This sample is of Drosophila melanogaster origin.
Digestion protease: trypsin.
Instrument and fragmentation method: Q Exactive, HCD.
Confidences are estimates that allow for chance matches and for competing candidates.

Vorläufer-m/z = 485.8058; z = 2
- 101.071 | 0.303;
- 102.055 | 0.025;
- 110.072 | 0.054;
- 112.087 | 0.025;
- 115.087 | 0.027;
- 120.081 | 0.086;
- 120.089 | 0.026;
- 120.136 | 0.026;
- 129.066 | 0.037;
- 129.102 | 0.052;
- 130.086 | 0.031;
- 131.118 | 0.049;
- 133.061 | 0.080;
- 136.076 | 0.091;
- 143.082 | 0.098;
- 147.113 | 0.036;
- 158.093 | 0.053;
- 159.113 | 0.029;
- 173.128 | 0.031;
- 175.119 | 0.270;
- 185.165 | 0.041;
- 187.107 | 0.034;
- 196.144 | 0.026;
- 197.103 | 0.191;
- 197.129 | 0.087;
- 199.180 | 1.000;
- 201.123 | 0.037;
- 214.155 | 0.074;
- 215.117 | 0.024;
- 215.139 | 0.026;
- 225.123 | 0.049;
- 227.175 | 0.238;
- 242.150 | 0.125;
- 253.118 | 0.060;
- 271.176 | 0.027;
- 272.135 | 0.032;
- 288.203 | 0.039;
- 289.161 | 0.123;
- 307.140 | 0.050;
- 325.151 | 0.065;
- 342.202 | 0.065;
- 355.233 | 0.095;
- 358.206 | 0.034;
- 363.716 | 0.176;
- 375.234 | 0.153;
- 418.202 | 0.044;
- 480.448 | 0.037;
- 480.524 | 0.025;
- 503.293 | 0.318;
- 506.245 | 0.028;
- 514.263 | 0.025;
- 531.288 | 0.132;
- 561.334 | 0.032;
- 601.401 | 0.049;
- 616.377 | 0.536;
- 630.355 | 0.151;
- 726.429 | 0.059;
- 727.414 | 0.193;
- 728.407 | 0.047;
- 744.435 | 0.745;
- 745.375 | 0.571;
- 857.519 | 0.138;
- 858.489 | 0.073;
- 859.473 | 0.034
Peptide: LLQIQSLR
Confidence in the match: 0.99
Elemental formula: C43H79N13O12 | Monoisotopic mass: 969.5971 Da | Precursor mass error: -0.1 ppm | Share of listed intensity explained: 62% | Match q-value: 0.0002 | Protein match: RE59232p (CG7477, Q9VEG8) | Organism: Drosophila melanogaster | Order taken from the database: none
Identified fragments: 101.071 [imm Q], 112.087 [imm R-17], 158.093 [y1-17], 173.128 [int. SL-28], 175.119 [y1], 199.180 [a2], 201.123 [int. SL], 214.155 [int. LQ-28], 227.175 [b2], 242.150 [int. LQ], 271.176 [y2-17], 288.203 [y2], 355.233 [b3], 358.206 [y3-17], 363.716 [y6-18^2], 375.234 [y3], 503.293 [y4], 616.377 [y5], 726.429 [y6-18], 727.414 [y6-17], 744.435 [y6], 857.519 [y7]